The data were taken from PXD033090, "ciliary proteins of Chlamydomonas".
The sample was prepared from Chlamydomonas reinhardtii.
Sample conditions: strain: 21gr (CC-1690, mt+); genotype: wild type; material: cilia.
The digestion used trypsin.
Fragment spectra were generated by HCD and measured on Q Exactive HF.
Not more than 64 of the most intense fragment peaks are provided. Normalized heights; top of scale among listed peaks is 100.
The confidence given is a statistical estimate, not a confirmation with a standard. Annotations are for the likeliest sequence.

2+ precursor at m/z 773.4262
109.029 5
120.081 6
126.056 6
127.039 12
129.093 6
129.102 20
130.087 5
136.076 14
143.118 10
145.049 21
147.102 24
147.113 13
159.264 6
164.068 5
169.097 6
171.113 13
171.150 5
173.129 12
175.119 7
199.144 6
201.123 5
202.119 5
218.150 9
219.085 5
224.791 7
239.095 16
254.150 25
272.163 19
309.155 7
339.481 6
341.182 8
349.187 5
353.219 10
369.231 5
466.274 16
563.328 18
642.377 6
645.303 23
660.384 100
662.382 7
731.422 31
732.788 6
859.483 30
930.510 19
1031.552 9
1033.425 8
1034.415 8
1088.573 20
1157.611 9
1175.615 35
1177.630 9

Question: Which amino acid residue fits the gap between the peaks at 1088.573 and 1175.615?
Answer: Between the peaks lies a gap of 87.042, matching serine (S), for which the residue mass is 87.032.

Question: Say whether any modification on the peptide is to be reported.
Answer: No, none to report.

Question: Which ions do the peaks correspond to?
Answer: 143.118 (a2); 169.097 (internal AP); 171.113 (b2); 173.129 (internal TV-CO); 175.119 (y1); 201.123 (internal TV); 254.150 (b3-H2O); 272.163 (b3); 353.219 (b4-H2O); 369.231 (y3); 466.274 (y4); 563.328 (y5); 660.384 (y6); 731.422 (y7); 859.483 (y9); 930.510 (y10); 1031.552 (y11); 1088.573 (y12); 1157.611 (y13-H2O); 1175.615 (y13); 1177.630 (b14)

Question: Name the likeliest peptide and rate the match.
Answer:
1. GITVSGTAGAAPPPPPR (99%)

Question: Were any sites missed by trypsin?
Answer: Missed sites: 0.